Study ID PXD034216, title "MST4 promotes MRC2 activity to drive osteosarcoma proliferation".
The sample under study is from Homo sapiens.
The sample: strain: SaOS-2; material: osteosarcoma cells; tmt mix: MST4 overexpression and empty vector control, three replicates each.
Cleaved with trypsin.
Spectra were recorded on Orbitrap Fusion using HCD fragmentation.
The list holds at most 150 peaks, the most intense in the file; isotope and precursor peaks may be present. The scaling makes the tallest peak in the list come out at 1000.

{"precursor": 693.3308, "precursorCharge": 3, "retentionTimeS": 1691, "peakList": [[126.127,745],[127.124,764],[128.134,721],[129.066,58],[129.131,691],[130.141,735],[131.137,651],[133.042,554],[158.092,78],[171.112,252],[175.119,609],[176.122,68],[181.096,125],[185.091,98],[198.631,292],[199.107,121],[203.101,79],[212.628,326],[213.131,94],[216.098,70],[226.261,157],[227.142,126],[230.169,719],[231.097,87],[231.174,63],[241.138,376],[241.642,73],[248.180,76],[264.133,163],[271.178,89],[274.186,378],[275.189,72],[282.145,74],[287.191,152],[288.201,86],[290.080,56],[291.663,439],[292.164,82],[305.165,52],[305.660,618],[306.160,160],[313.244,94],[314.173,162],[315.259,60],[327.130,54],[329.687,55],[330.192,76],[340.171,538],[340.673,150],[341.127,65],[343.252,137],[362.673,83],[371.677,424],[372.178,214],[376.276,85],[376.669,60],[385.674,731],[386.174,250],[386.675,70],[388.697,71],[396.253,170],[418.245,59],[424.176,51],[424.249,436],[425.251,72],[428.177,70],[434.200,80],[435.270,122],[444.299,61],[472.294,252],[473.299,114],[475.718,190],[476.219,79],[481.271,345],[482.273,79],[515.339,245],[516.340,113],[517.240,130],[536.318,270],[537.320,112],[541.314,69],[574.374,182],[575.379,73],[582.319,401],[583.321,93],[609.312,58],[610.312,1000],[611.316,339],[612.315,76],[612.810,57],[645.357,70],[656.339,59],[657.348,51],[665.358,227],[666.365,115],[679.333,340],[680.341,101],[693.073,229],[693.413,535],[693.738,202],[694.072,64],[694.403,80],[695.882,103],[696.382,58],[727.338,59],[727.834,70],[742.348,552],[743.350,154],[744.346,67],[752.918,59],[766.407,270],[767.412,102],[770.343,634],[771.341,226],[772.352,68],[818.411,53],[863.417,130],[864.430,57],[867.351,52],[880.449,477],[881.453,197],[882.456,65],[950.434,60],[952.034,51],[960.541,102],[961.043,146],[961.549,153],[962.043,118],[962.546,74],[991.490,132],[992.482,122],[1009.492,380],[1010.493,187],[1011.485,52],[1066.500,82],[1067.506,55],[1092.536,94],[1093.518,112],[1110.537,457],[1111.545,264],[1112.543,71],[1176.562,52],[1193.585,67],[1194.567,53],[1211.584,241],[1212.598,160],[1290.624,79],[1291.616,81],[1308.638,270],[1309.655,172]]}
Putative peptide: (+229.16)-GHGEC(+57.02)PTTENTETFIR
Estimated probability: 0.99
Modified residues: a TMT 6/10/11-plex tag on the N-terminus and carbamidomethylation on C5 | Calculated monoisotopic mass: 2076.9738 Da | Error: -1.5 ppm | Explained intensity: 68% | Species: Homo sapiens | Observed mass: 2076.971 Da | Order not fixed by the main ion series: none
Interpreted peaks: 175.119 = y1+; 288.201 = y2+; 435.270 = y3+; 536.318 = y4+; 665.358 = y5+; 766.407 = y6+; 880.449 = y7+; 1009.492 = y8+; 1110.537 = y9+; 1211.584 = y10+; 1308.638 = y11+; 287.191 = b1+; 424.249 = b2+; 212.628 = b2++; 481.271 = b3+; 241.138 = b3++; 610.312 = b4+; 305.660 = b4++; 770.343 = b5+; 385.674 = b5++; 434.200 = b6++; 158.092 = y1-NH3+; 271.178 = y2-NH3+; 418.245 = y3-NH3+; 863.417 = y7-NH3+; 1092.536 = y9-H2O+; 1093.518 = y9-NH3+; 1193.585 = y10-H2O+; 1194.567 = y10-NH3+; 1290.624 = y11-H2O+; 1291.616 = y11-NH3+; 376.669 = b5-H2O++; 950.434 = b7-H2O+; 475.718 = b7-H2O++; 396.253 = a2+; 582.319 = a4+; 742.348 = a5+; 171.112 = internal-PT-CO; 181.096 = internal-PT-H2O; 185.091 = internal-TT-H2O; 199.107 = internal-PT; 203.101 = internal-TT; 216.098 = internal-NT; 231.097 = internal-TE; 290.080 = internal-EC(+57.02); 133.042 = imm(C(cam)); 230.169 = intact tag; 126.127 = reporter; 127.124 = reporter; 128.134 = reporter; 129.131 = reporter; 130.141 = reporter; 131.137 = reporter; 176.122 = y1+ iso1; 213.131 = b2++ iso1; 231.174 = intact tag iso1; 241.642 = b3++ iso1; 306.160 = b4++ iso1; 386.174 = b5++ iso1; 386.675 = b5++ iso2; 425.251 = b2+ iso1; 476.219 = b7-H2O++ iso1; 482.273 = b3+ iso1; 537.320 = y4+ iso1; 583.321 = a4+ iso1; 611.316 = b4+ iso1; 612.315 = b4+ iso2; 666.365 = y5+ iso1; 743.350 = a5+ iso1; 767.412 = y6+ iso1; 771.341 = b5+ iso1; 881.453 = y7+ iso1; 882.456 = y7+ iso2; 1010.493 = y8+ iso1; 1111.545 = y9+ iso1; 1112.543 = y9+ iso2; 1212.598 = y10+ iso1